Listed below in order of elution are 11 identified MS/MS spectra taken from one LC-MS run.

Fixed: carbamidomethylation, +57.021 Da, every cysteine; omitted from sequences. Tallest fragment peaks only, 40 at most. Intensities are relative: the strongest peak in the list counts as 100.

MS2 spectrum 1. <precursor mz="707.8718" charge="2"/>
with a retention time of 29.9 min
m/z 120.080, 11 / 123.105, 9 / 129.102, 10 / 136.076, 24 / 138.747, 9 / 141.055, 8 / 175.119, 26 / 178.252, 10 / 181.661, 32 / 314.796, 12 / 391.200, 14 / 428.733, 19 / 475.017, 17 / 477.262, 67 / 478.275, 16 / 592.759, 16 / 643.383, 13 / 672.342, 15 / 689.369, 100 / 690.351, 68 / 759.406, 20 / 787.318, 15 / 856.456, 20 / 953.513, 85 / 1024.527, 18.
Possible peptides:
  YVGAAPPPGHGVHR (very likely)
Peaks accounted for:
  136.076 imm(Y)
  175.119 y1
  391.200 b4
  428.733 y8++
  477.262 y9++
  759.406 y7
  856.456 y8
  953.513 y9

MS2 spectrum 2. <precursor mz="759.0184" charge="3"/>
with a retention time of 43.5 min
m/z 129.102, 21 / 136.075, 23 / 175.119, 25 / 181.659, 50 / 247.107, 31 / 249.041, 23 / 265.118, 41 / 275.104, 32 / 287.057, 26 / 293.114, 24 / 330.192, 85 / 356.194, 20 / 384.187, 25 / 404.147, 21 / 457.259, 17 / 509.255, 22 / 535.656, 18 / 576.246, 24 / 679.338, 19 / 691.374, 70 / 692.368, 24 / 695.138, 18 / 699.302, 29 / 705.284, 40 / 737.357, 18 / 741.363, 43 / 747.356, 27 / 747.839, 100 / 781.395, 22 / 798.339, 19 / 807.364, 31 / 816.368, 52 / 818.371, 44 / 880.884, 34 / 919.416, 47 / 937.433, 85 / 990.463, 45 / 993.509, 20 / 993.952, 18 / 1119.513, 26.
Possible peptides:
  GSGSIIEHPCEECKGTGVTTR (very likely)
Peaks accounted for:
  175.119 y1
  384.187 b5-H2O
  691.374 y7
  699.302 y12++
  747.839 y13++
  781.395 b8
  807.364 y14-H2O++
  816.368 y14++
  880.884 y15++
  937.433 y16++

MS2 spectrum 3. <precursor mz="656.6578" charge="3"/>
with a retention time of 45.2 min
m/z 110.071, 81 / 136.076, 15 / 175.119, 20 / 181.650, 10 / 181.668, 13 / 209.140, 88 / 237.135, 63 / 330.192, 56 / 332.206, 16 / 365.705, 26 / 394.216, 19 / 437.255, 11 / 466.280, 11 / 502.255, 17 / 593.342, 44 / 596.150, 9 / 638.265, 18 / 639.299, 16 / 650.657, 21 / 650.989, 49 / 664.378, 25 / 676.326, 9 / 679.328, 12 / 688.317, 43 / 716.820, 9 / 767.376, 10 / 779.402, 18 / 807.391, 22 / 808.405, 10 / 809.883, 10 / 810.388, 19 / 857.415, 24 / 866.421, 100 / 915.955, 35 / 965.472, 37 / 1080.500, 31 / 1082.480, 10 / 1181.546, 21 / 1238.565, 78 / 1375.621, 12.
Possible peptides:
  HVLTAAHGTDGEDQVVYR (near certain)
Peaks accounted for:
  110.071 imm(H)
  136.076 imm(Y)
  175.119 y1
  209.140 a2
  237.135 b2
  332.206 b3-H2O
  365.705 b7++
  394.216 b8++
  437.255 y3
  502.255 b10++
  593.342 b6
  650.657 p-H2O+++
  650.989 p-NH3+++
  664.378 y5
  688.317 y12++
  716.820 b14++
  779.402 y6
  807.391 b16-NH3++
  809.883 y15++
  810.388 y15++ isotope
  857.415 y16-H2O++
  866.421 y16++
  915.955 y17++
  965.472 y8
  1080.500 y9
  1181.546 y10
  1238.565 y11
  1375.621 y12

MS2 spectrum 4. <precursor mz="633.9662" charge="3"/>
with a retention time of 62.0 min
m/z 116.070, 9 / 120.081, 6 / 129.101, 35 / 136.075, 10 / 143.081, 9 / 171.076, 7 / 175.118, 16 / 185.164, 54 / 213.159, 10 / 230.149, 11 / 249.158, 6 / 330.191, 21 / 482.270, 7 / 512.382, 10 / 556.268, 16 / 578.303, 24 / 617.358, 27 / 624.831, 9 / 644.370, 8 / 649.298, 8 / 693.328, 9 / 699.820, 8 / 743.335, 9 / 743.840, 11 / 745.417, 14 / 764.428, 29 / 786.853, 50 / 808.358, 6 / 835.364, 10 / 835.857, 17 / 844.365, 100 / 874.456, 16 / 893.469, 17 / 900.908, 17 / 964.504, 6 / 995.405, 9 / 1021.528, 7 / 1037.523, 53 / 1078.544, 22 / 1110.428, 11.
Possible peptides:
  VIDSSTGEFRDDFQQR (near certain)
Peaks accounted for:
  120.081 imm(F)
  175.118 y1
  185.164 a2
  213.159 b2
  556.268 y8++
  578.303 y4
  649.298 y10++
  693.328 y5
  699.820 y11++
  743.335 y12++
  743.840 y12++ isotope
  786.853 y13++
  808.358 y6
  835.364 y14-H2O++
  835.857 y14-NH3++
  844.365 y14++
  900.908 y15++

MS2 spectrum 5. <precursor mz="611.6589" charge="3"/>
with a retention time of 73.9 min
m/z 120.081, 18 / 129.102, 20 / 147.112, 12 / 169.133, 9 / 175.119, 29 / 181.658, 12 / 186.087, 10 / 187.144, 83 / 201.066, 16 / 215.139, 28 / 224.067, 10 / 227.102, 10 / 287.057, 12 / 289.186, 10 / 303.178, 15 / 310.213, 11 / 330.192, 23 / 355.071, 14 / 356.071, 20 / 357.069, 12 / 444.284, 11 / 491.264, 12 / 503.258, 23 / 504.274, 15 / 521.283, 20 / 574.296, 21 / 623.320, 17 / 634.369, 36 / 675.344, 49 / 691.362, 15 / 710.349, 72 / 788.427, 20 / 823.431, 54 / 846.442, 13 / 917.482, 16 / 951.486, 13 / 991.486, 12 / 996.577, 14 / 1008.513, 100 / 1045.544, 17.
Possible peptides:
  AAAAHVLPDAQLTAAEQR (near certain)
Peaks accounted for:
  175.119 y1
  303.178 y2
  310.213 int VLP
  503.258 y4
  521.283 b6
  574.296 y5
  634.369 b7
  675.344 y6
  788.427 y7
  846.442 b9
  917.482 b10
  1045.544 b11
Further peaks fit a co-eluting peptide: TLGQISTEFAR/2 at m/z 611.83, with b2 215.139, y5 623.320, y6 710.349, y7 823.431, y8 951.486, y9 1008.513

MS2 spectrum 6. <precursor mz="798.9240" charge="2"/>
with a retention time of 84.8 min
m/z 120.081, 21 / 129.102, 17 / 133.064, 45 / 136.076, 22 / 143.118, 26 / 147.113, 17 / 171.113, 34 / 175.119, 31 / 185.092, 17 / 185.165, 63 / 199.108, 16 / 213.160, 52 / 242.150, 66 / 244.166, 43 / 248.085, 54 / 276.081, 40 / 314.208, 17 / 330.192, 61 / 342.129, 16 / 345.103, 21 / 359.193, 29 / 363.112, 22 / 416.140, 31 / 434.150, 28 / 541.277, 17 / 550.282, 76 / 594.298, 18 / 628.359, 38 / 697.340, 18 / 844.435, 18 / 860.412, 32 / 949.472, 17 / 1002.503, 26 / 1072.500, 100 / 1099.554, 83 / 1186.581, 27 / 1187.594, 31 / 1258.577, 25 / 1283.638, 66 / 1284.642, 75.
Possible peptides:
  LVTPSPGTSEGPWLR (near certain)
Peaks accounted for:
  175.119 y1
  185.165 a2
  213.160 b2
  314.208 b3
  541.277 y10-H2O++
  550.282 y10++
  628.359 y5
  844.435 y7
  1002.503 y9
  1099.554 y10
  1186.581 y11
  1187.594 y11 isotope
  1283.638 y12
  1284.642 y12 isotope
Further peaks fit a co-eluting peptide: AVAVWPDYASYQTK/2 at m/z 799.90, with y1 147.113, b2 171.113, b3 242.150, y7 860.412, y9 1072.500, y10 1258.577

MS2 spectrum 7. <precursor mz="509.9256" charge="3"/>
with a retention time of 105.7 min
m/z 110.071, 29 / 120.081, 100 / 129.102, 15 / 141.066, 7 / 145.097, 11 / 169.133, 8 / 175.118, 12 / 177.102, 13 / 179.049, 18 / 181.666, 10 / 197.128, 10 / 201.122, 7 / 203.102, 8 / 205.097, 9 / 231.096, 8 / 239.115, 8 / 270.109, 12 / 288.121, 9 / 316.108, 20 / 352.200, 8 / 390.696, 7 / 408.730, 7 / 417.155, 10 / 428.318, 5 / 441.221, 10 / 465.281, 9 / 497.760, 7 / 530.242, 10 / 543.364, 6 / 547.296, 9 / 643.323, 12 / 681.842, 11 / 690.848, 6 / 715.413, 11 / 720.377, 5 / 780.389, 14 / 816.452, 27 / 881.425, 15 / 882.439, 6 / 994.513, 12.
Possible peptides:
  FGTEVLTHLLTHC (near certain)
Peaks accounted for:
  110.071 imm(H)
  120.081 imm(F)
  177.102 a2
  179.049 y1
  203.102 int TE-CO
  205.097 b2
  231.096 int TE
  239.115 int TH
  270.109 int GTE-H2O
  288.121 int GTE
  316.108 y2
  352.200 int LTH
  390.696 y6++
  417.155 y3
  441.221 y7++
  465.281 int LTHL
  497.760 y8++
  530.242 y4
  547.296 y9++
  643.323 y5
  681.842 y12-H2O++
  690.848 y12++
  780.389 y6
  881.425 y7
  994.513 y8

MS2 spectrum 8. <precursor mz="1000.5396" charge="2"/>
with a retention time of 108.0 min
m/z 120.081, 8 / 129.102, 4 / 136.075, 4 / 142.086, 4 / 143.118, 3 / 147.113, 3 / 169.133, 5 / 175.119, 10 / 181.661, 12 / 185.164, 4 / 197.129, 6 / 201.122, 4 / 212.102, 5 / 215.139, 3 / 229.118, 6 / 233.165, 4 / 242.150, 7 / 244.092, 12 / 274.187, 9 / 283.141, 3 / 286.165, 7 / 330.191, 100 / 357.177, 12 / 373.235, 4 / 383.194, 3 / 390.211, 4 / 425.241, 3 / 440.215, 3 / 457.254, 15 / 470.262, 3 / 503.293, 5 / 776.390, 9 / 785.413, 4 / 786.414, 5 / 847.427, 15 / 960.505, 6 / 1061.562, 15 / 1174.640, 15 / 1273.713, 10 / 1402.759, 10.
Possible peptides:
  LQDAGIEVLTIAGSELGTGR (near certain)
Peaks accounted for:
  175.119 y1
  242.150 b2
  244.092 int DAG
  357.177 b3
  390.211 y4
  503.293 y5
  776.390 y8
  847.427 y9
  960.505 y10
  1061.562 y11
  1174.640 y12
  1273.713 y13
  1402.759 y14

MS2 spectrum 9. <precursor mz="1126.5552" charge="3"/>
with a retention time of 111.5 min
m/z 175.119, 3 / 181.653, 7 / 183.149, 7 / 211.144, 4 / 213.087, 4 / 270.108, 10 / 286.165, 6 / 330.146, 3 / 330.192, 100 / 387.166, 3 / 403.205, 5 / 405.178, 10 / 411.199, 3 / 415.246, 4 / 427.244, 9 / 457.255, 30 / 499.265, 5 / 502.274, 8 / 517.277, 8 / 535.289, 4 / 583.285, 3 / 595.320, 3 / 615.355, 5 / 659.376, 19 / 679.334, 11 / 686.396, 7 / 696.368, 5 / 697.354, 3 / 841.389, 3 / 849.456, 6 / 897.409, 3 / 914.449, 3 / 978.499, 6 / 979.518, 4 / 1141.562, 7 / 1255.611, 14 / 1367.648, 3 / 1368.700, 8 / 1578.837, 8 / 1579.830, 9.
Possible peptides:
  TPANQAISMIDGPAPDGYPIINYEYAIVNNR (near certain)
Peaks accounted for:
  175.119 y1
  270.108 int DGP
  403.205 y3
  411.199 int PANQ
  502.274 y4
  583.285 b6
  595.320 int PANQAI
  615.355 y5
  679.334 b7-NH3
  686.396 y6
  696.368 b7
  849.456 y7
  897.409 b9-NH3
  914.449 b9
  978.499 y8
  1141.562 y9
  1255.611 y10
  1367.648 b14
  1368.700 y11
  1578.837 y13
  1579.830 y13 isotope

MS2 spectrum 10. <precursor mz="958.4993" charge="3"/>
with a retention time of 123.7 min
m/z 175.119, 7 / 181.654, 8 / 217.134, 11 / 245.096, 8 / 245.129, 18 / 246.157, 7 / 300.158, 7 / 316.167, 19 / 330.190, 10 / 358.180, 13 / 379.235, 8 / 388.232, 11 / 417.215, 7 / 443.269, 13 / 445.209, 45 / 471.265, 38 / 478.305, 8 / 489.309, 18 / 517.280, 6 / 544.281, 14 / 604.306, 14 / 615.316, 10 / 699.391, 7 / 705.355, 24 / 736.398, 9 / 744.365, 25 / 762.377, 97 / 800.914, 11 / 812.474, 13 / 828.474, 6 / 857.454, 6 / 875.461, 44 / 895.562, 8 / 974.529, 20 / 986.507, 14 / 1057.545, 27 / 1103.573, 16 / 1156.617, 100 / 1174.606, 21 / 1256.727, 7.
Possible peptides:
  VAFVLHDGFAVPFAEVAEVLGTSEAAAR (near certain)
Peaks accounted for:
  175.119 y1
  217.134 int PF-CO
  245.129 int PF
  246.157 y2
  300.158 int AEV
  316.167 int PFA
  388.232 y4
  445.209 int PFAE
  544.281 int PFAEV
  604.306 y6
  615.316 int PFAEVA
  705.355 y7
  736.398 b14++
  744.365 y8-H2O
  762.377 y8
  800.914 b15++
  857.454 y9-H2O
  875.461 y9
  974.529 y10
  986.507 b9
  1057.545 b10
  1103.573 y11
  1156.617 b11
  1174.606 y12

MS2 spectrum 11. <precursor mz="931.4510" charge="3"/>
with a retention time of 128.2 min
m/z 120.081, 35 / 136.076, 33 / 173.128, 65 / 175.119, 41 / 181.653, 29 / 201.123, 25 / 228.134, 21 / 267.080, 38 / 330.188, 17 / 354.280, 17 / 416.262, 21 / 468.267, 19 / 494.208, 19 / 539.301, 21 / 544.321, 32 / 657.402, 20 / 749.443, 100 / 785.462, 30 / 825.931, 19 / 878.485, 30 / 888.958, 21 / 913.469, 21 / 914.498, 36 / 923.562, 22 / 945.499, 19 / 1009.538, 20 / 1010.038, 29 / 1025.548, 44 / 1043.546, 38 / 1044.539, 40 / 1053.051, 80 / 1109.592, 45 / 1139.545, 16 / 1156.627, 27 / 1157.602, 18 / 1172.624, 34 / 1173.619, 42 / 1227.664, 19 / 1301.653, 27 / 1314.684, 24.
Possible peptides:
  TVSEVLDM(ox)SIEEAAEFFEPIAGVHR (very likely)
Peaks accounted for:
  120.081 imm(F)
  173.128 a2
  175.119 y1
  201.123 b2
  228.134 int AGV
  468.267 y4
  539.301 y5
  749.443 y7
  878.485 y8
  1025.548 y9
  1172.624 y10
  1173.619 y10 isotope
  1301.653 y11

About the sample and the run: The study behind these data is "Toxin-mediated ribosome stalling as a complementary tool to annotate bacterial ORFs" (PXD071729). The sample material stems from Mycobacterium tuberculosis H37Rv. Protein digestion was performed with trypsin. The measurements were made on Orbitrap Eclipse.